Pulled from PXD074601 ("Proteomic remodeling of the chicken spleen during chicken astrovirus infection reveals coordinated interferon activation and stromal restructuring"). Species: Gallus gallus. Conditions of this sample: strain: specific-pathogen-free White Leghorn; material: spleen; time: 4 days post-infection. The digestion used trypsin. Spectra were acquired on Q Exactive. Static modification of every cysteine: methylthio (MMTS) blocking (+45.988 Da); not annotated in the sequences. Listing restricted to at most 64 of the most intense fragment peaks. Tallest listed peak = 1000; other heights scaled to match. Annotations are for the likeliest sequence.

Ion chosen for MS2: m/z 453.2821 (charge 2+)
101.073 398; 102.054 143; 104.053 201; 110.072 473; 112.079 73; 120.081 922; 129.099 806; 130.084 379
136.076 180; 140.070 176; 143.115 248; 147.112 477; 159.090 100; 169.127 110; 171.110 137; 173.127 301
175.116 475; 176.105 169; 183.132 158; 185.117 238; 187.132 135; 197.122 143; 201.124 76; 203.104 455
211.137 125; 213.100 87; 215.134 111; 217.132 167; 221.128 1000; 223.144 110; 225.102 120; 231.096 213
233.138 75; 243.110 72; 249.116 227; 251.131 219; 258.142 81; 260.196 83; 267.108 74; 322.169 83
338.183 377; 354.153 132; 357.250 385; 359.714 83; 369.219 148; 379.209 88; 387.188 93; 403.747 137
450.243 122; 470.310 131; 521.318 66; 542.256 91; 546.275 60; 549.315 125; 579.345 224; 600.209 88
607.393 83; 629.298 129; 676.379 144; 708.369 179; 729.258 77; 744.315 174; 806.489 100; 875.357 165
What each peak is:
110.072,H immonium
130.084,y1-NH3+
143.115,a2+
147.112,y1+
171.110,b2+
260.196,y2+
357.250,y3+
359.714,y6-NH3++
379.209,internal QHL
403.747,y7++
450.243,internal AQHL
521.318,a5+
549.315,b5+
607.393,y5+
806.489,y7+
Proposed sequence: VAQHLPLK
Conf.: firm, 99%
Not ruled out: none found
PTMs: none
Theoretical neutral mass: 904.5494 Da
Share of listed intensity explained: 23%
Bonds covered: 6 of 7
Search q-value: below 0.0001
Observed mass: 904.550 Da